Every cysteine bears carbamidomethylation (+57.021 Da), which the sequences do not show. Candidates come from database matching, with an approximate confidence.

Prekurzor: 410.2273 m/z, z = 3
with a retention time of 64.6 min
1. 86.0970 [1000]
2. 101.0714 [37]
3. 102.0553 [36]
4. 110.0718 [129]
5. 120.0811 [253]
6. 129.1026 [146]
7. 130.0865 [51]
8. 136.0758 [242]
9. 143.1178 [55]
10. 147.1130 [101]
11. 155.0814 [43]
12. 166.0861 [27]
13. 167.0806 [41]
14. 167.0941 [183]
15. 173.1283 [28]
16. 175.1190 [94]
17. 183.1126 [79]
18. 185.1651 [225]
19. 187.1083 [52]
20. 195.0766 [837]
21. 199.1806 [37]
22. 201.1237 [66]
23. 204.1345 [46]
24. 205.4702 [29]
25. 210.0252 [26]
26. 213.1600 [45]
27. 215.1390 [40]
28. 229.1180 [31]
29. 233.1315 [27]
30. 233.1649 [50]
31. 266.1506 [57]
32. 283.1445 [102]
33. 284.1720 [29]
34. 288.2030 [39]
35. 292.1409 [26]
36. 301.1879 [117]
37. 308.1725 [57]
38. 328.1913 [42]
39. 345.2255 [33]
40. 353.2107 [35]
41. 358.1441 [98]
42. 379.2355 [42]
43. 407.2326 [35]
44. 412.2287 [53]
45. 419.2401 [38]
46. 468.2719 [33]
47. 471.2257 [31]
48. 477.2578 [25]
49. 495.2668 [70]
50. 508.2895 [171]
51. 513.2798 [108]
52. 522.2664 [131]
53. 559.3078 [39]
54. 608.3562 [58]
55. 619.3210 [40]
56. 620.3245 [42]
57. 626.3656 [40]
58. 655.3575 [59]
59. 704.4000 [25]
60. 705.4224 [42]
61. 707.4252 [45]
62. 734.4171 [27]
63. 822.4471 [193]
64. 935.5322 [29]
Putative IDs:
  VTAVHKAN[+0.9840]IM[+15.9949]K (prob. 0.95)
Mods: deamidation on N8 and oxidation on M10
Monoisotopic mass: 1227.6645 Da
Mass error: -3.6 ppm
Bonds covered: 6 of 10
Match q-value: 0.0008
Observed mass: 1227.660 Da
Stretches of unproven order: V1-T2, A3-H5, K6-A7
Assignments: 147.1130 is y1 +K, 407.2326 is y3 +IM[+15.9949], 201.1237 is b2 +VT, 508.2895 is b5 +AVH, 707.4252 is b7 +KA, 822.4471 is b8 +N[+0.9840], 935.5322 is b9 +I, 468.2719 is b9++, 129.1026 is y1-H2O, 130.0865 is y1-NH3, 183.1126 is b2-H2O, 173.1283 is a2, 308.1725 is int AVH, 86.0970 is imm. L/I, 110.0718 is imm. H

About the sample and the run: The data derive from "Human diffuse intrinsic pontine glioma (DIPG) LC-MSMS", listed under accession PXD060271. Source organism: Homo sapiens. Sample details: material: cells; extract: anti-Flag immunoprecipitation. enzyme=trypsin. Fragmentation was carried out by HCD, with Q Exactive HF as the instrument.